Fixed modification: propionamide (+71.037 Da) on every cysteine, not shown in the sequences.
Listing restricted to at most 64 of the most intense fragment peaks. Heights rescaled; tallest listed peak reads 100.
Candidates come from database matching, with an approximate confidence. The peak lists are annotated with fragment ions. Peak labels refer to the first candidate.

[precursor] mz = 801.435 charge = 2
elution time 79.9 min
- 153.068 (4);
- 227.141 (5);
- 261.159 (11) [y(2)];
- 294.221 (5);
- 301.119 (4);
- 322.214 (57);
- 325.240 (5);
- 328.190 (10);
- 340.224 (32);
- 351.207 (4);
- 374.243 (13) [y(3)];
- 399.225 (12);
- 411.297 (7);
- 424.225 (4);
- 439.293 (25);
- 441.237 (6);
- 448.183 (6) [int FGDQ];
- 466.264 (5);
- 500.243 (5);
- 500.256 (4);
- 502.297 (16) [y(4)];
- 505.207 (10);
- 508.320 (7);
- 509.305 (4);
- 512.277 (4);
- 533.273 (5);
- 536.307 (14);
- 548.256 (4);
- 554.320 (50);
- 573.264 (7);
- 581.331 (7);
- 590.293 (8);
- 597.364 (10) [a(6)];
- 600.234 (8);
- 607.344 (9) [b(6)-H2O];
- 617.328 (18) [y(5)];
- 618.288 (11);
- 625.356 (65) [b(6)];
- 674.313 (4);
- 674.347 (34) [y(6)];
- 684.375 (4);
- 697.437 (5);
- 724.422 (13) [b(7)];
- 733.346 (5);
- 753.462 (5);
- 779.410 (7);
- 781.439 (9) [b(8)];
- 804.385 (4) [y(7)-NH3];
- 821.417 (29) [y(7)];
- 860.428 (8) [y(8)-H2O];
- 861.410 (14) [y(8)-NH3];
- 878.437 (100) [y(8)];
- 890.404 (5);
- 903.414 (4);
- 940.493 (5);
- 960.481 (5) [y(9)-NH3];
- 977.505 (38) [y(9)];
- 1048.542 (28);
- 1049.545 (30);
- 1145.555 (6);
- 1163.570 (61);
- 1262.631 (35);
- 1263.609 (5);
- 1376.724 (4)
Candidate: LTIVN(-17.03)TVGFGDQINK
Certainty: more likely than not
Alternatives: none

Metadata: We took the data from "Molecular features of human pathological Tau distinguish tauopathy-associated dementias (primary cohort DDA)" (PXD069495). Sample species: Homo sapiens. Cortex homogenised, sarkosyl-insoluble fraction isolated by ultracentrifugation, FASP trypsin digestion with acrylamide alkylation, C18 desalting; nanoElute C18 90 min gradient on timsTOF Pro in DDA-PASEF mode. Proteolytic enzyme: trypsin. Run on timsTOF Pro.